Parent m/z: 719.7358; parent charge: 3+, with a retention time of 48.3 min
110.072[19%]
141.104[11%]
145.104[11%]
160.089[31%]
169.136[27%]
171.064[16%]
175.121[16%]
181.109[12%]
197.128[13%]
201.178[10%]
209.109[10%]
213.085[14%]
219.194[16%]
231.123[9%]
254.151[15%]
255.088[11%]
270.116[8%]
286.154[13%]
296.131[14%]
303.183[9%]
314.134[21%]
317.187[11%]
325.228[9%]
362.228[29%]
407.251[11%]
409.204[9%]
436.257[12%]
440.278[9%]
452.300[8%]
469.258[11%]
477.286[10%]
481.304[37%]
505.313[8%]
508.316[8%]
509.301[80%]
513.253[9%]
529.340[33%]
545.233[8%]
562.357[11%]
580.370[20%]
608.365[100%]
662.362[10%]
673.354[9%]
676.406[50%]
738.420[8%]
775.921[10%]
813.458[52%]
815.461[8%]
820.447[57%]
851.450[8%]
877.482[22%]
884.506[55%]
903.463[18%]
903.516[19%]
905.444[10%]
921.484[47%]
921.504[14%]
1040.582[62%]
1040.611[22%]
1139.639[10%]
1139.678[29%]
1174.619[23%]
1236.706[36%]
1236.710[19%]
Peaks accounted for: 110.072: immonium H, 175.121: y_1, 197.128: internal VP, 213.085: internal PD, 254.151: internal PVG, 286.154: y_2-NH3, 303.183: y_2, 314.134: internal PDT, 362.228: b_1, 481.304: a_2, 509.301: b_2, 529.340: y_4, 580.370: a_3, 608.365: b_3, 676.406: y_5, 813.458: y_6, 820.447: b_5, 884.506: y_7, 921.504: b_6, 1040.611: y_9, 1139.678: y_10, 1174.619: b_9, 1236.710: y_11
Best match: [iTRAQ8plex]-GFVPDTPVGVAHFLLQR (prob. 99%)
Mods: an iTRAQ 8-plex tag on the N-terminus
Theoretical neutral mass: 2156.2049 Da
Mass error: -9.0 ppm
Share of listed intensity explained: 55%
Backbone bonds with an ion: 14 of 16
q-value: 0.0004
Source protein: IQ motif and SEC7 domain-containing protein 1 (Iqsec1, Q8R0S2)
Residues: 548-564
Taxon: Mus musculus
Neutral mass: 2156.186 Da

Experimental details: Source species: Mus musculus. Conditions of this sample: material: cultured fibroblast cells; time: 24 h treatment; medium: DMEM with 10% fetal bovine serum; mixed in run: normal NIH-3T3 and Ras-transformed NIH-3T3 cells treated with vehicle (DMSO), geldanamycin, PU-H71 or pochoxime A. The digest was prepared with trypsin. Analysis was carried out on TripleTOF 5600.